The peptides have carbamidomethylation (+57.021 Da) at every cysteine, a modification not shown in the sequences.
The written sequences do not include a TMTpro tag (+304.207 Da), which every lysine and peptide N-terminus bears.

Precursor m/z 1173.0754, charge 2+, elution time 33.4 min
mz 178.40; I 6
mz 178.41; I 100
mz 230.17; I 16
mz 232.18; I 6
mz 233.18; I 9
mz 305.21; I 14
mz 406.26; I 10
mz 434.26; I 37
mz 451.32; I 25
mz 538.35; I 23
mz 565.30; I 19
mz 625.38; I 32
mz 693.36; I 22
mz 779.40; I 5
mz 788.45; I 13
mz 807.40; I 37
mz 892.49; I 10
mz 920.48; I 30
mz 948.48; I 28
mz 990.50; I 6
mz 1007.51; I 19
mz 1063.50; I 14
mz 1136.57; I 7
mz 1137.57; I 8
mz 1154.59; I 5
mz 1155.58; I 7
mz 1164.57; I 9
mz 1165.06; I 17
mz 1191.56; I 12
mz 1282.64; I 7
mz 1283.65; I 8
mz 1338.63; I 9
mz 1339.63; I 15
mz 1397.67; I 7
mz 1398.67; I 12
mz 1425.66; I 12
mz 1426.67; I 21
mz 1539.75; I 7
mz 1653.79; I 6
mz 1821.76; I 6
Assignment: EMQNLSFQDCYSSK
Estimated probability: 99%
Not ruled out: none close
Chemical formula: C88[13C]14H159N21[15N]4O33S2; Monoisotopic mass: 2344.1325 Da; Precursor error: +1.6 ppm
Ions assigned:
mz 178.40; I 6; ann n/a
mz 178.41; I 100; ann n/a
mz 230.17; I 16; ann n/a
mz 232.18; I 6; ann n/a
mz 233.18; I 9; ann n/a
mz 305.21; I 14; ann cleaved tag
mz 406.26; I 10; ann a1+
mz 434.26; I 37; ann b1+
mz 451.32; I 25; ann y1+
mz 538.35; I 23; ann y2+
mz 565.30; I 19; ann b2+
mz 625.38; I 32; ann y3+
mz 693.36; I 22; ann b3+
mz 779.40; I 5; ann a4+
mz 788.45; I 13; ann y4+
mz 807.40; I 37; ann b4+
mz 892.49; I 10; ann a5+
mz 920.48; I 30; ann b5+
mz 948.48; I 28; ann y5+
mz 990.50; I 6; ann n/a
mz 1007.51; I 19; ann b6+
mz 1063.50; I 14; ann y6+
mz 1136.57; I 7; ann b7-H2O+
mz 1137.57; I 8; ann b7-H2O+ isotope
mz 1154.59; I 5; ann b7+
mz 1155.58; I 7; ann b7+ isotope
mz 1164.57; I 9; ann precursor-NH3++
mz 1165.06; I 17; ann precursor-NH3++ isotope
mz 1191.56; I 12; ann y7+
mz 1282.64; I 7; ann b8+
mz 1283.65; I 8; ann b8+ isotope
mz 1338.63; I 9; ann y8+
mz 1339.63; I 15; ann y8+ isotope
mz 1397.67; I 7; ann b9+
mz 1398.67; I 12; ann b9+ isotope
mz 1425.66; I 12; ann y9+
mz 1426.67; I 21; ann n/a
mz 1539.75; I 7; ann n/a
mz 1653.79; I 6; ann n/a
mz 1821.76; I 6; ann n/a

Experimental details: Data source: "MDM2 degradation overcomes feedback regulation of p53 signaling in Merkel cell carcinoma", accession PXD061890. Sampled organism(s): Homo sapiens. Proteins were proteolysed with trypsin. Precursors were fragmented using HCD; instrument: Orbitrap Fusion Lumos.